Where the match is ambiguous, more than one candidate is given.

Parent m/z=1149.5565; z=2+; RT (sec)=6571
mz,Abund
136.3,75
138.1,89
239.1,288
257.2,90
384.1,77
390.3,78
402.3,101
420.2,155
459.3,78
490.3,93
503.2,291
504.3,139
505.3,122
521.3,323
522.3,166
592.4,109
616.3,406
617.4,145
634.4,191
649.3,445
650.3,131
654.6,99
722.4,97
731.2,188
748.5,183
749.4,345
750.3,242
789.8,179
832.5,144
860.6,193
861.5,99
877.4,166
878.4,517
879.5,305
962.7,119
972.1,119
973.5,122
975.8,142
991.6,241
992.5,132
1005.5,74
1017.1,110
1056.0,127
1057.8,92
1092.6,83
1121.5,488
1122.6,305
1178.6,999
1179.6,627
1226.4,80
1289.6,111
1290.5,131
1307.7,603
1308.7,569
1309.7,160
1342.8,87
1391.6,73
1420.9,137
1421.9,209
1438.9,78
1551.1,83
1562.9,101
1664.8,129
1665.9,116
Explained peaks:
390.3 → y(4)
592.4 → y(6)
649.3 → y(7)
748.5 → y(8)
877.4 → y(9)
1121.5 → y(11)
1178.6 → y(12)
1307.7 → y(13)
654.6 → y(13)^2
1420.9 → y(14)
1664.8 → y(16)
257.2 → b(2)
420.2 → b(3)
521.3 → b(4)
634.4 → b(5)
749.4 → b(6)
878.4 → b(7)
991.6 → b(8)
1421.9 → b(12)
1289.6 → y(13)-18
239.1 → b(2)-18
402.3 → b(3)-18
503.2 → b(4)-18
616.3 → b(5)-18
973.5 → b(8)-18
1092.6 → a(9)
136.3 → imm Y
617.4 → b(5)-18 13C
650.3 → y(7) 13C
879.5 → b(7) 13C
992.5 → b(8) 13C
1122.6 → y(11) 13C
1179.6 → y(12) 13C
1308.7 → y(13) 13C
1665.9 → y(16) 13C
Peptide: (+42.01)-LTYTLDEIEGPFEVGSDGSVK (prob. 75%); something unlisted (prob. 25%)
Precursor neutral mass: 2297.098 Da

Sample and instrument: Species of origin: Arabidopsis thaliana. Conditions of this sample: material: seedlings; time: 10 days old. Protease used: trypsin. Which instrument? Orbitrap Fusion. Fragment masses are of low resolution, good to about 0.5 m/z.